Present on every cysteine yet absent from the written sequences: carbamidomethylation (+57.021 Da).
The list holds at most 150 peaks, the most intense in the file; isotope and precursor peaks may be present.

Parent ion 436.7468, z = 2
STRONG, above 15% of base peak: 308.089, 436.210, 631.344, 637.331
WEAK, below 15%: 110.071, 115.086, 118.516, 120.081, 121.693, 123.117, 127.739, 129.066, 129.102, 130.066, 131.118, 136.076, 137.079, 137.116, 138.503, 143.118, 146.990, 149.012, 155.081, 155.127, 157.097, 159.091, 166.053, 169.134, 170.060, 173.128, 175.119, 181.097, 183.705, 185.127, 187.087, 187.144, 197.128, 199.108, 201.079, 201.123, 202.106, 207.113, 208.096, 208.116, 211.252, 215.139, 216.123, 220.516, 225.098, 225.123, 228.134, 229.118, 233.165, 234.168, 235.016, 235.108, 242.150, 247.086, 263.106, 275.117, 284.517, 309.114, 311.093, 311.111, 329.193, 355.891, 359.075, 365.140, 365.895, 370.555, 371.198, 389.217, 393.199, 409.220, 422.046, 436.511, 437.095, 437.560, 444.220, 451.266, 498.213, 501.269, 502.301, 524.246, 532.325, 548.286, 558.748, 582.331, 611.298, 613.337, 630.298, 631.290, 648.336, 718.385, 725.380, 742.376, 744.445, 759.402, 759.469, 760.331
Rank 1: LQELFGR(+10) 0.99
Modifications: a heavy SILAC label on R7 | Elemental formula: C33[13C]6H63N7[15N]4O11 | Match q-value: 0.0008 | Source protein: Tetratricopeptide repeat protein 27 (TTC27, Q6P3X3) | Species: Homo sapiens
Fragment ions: 185.127: y1; 389.217: y3; 502.301: y4; 759.402: y6; 242.150: b2; 631.344: b5; 742.376: y6-NH3; 225.123: b2-NH3; 613.337: b5-H2O; 120.081: imm(F)

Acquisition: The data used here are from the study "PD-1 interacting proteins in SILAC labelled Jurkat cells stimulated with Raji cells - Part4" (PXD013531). The biological material was derived from Homo sapiens. Sample conditions: strain: Jurkat T cells with heavy-labelled Raji B cells; material: PD-1-OST affinity-purified complexes from cell lysate; extract: Strep-Tactin affinity purification. Digestion enzyme: trypsin. Mass spectrometer used: Orbitrap Fusion Lumos. Processing: isotope clusters collapsed and converted to charge 1; other peaks left as measured.